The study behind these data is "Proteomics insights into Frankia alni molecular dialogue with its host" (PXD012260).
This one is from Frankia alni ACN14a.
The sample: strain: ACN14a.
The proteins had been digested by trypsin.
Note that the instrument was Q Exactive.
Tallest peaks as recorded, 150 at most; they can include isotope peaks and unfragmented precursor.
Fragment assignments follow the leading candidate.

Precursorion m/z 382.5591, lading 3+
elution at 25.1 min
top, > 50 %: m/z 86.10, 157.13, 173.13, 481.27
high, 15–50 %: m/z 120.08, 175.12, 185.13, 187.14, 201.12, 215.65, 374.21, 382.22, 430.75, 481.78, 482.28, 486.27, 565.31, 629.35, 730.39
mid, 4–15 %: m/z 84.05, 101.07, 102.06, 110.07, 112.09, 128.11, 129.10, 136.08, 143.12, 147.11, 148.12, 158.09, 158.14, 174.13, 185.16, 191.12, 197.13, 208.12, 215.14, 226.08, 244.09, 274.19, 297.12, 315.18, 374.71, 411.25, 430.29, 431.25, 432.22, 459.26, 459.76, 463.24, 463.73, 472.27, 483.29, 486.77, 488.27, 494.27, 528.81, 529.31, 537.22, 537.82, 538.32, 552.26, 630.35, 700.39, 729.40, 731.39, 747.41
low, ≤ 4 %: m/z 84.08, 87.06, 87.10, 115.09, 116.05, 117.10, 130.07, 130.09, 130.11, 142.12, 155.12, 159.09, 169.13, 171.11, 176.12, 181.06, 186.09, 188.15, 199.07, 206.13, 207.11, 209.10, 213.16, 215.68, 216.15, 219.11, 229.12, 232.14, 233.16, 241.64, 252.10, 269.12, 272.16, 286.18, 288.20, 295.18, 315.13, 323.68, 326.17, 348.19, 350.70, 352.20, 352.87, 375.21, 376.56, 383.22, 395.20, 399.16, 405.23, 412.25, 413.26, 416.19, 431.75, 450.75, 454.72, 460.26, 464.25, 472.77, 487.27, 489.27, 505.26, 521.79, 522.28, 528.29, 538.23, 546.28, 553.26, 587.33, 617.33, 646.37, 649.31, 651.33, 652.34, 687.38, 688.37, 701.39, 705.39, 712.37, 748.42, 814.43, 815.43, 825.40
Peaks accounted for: immonium L/I at 86.10 | immonium L/I iso1 at 87.10 | immonium R-NH3 at 112.09 | a2 at 157.13 | y1-NH3 at 158.09 | a2 iso1 at 158.14 | y1 at 175.12 | y1 iso1 at 176.12 | b2 at 185.13 | internal-LT-CO at 187.14 | internal-LT-CO iso1 at 188.15 | internal-LT-H2O at 197.13 | internal-LT at 215.14 | y3 2+ at 215.65 | y3 2+ iso1 at 216.15 | y2 at 274.19 | b3 at 286.18 | y5 2+ at 323.68 | y6 2+ at 374.21 | y6 2+ iso1 at 374.71 | y6 2+ iso2 at 375.21 | parent-H2O 3+ at 376.56 | y3-NH3 at 413.26 | y3 at 430.29 | y7 2+ at 430.75 | y7 2+ iso1 at 431.25 | y7 2+ iso2 at 431.75 | y8-H2O 2+ at 472.27 | y8-H2O 2+ iso1 at 472.77 | y8 2+ at 481.27 | y8 2+ iso1 at 481.78 | y4-NH3 at 528.29 | y9-H2O 2+ at 528.81 | y9-H2O 2+ iso1 at 529.31 | y9 2+ at 537.82 | y9 2+ iso1 at 538.32 | y5 at 646.37 | y6-H2O at 729.40 | y6-NH3 at 730.39 | y6-NH3 iso1 at 731.39 | y6 at 747.41 | y6 iso1 at 748.42
Interpretation: ALTITTDRVR (99%)
Modified residues: none | Formula: C48H88N16O16 | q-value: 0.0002 | Protein's organism: Frankia alni | Precursor neutral mass: 1144.655 Da
Probable co-eluting peptide: TVENAFAHVR/3 at m/z 381.87, with b2 at 201.12 | y3 at 411.25 | y4 at 482.28 | y5 at 629.35 | y6 at 700.39 | y7 at 814.43